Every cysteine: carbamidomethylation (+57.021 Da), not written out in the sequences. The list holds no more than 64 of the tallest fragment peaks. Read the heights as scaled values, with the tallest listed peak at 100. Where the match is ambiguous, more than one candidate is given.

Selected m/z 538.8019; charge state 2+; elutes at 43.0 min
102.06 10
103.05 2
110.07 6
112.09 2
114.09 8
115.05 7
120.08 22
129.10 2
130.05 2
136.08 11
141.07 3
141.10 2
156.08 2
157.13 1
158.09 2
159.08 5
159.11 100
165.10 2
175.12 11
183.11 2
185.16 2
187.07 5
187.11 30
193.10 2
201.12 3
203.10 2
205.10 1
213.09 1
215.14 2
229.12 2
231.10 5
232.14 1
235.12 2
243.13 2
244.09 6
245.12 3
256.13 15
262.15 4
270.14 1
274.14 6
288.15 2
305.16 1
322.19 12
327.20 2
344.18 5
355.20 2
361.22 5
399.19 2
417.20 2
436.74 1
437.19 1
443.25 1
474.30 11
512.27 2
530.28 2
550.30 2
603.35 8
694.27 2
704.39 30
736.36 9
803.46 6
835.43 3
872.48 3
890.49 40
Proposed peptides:
1. SVSVTELVSR, probability 99%
Error: +1.8 ppm; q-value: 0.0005; Species: Synechococcus elongatus; Measured neutral mass: 1075.589 Da; Stretches of unproven order: S1-V2
Peak annotations: 159.11 (a2), 890.49 (y8), 704.39 (y6), 187.11 (b2), 256.13 (b3-H2O), 474.30 (y4), 175.12 (y1), 102.06 (immonium E), 603.35 (y5), 803.46 (y7), 274.14 (b3), 231.10 (int. TE), 344.18 (int. TEL), 361.22 (y3), 262.15 (y2), 201.12 (int. VT), 245.12 (y2-NH3), 872.48 (y8-H2O), 417.20 (int. SVTE), 112.09 (immonium R-NH3), 158.09 (y1-NH3), 203.10 (int. TE-CO), 288.15 (int. SVT), 530.28 (precursor-NH3(2+)), 183.11 (int. VT-H2O), 355.20 (b4-H2O), 215.14 (int. EL-CO), 243.13 (int. EL), 443.25 (int. VTEL), 213.09 (int. TE-H2O), 436.74 (y8-H2O(2+)), 270.14 (int. SVT-H2O)

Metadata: Origin (species): Synechococcus elongatus PCC 7942 = FACHB-805. Conditions of this sample: strain: PCC 7942; material: isolated thylakoid membranes; genotype: wild type; medium: BG11; treatment: growth light (40 µmol photons m-2 s-1); time: 14 days. The protease used was trypsin. Spectra were acquired on Q Exactive.